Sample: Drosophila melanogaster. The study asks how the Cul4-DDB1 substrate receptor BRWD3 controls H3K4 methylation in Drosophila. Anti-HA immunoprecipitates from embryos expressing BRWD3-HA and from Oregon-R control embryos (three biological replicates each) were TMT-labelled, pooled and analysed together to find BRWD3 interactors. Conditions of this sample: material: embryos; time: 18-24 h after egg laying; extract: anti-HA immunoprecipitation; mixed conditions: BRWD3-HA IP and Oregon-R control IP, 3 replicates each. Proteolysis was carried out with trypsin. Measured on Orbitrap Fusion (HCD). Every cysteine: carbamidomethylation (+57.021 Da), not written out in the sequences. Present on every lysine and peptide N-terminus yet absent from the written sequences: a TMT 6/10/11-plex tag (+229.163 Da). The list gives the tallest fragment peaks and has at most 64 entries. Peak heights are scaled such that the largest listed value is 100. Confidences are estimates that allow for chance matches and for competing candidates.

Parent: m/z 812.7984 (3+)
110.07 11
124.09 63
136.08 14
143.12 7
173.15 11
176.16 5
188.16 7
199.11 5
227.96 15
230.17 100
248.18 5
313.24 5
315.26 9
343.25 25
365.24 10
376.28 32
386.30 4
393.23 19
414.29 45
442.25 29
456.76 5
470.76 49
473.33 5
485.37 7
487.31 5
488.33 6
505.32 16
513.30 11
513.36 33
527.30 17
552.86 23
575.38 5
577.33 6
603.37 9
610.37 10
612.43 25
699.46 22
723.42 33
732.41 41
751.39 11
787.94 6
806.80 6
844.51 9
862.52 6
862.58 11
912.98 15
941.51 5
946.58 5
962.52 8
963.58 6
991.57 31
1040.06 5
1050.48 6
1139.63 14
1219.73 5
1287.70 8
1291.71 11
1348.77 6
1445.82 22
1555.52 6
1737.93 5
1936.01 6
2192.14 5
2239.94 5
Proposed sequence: IAVVSYEPEDEIKEK
ID confidence: firm
Modified residues: only the fixed ones
Molecular formula: C102[13C]12H185N20[15N]3O34
Calculated mass: 2435.3768 Da
Precursor mass error: -1.4 ppm
Matched intensity: 56%
Bond coverage: 14 of 14
Species: Drosophila melanogaster
Precursor neutral mass: 2435.373 Da
Order not fixed by the main ion series: none
Peak assignments:
136.08  immonium Y
230.17  cleaved tag
315.26  a1
343.25  b1
376.28  y1
386.30  a2
414.29  b2
485.37  a3
487.31  y2-18
488.33  y4(2+)
505.32  y2
513.36  b3
552.86  y5(2+)
610.37  y6(2+)
612.43  b4
699.46  b5
723.42  y8(2+)
787.94  y9(2+)
806.80  precursor-18(3+)
844.51  b6-18
862.52  b6
862.58  y3
912.98  y11(2+)
941.51  internal-PEDEIK
962.52  y12(2+)
991.57  b7
1219.73  y6
1348.77  y7
1445.82  y8
1737.93  y10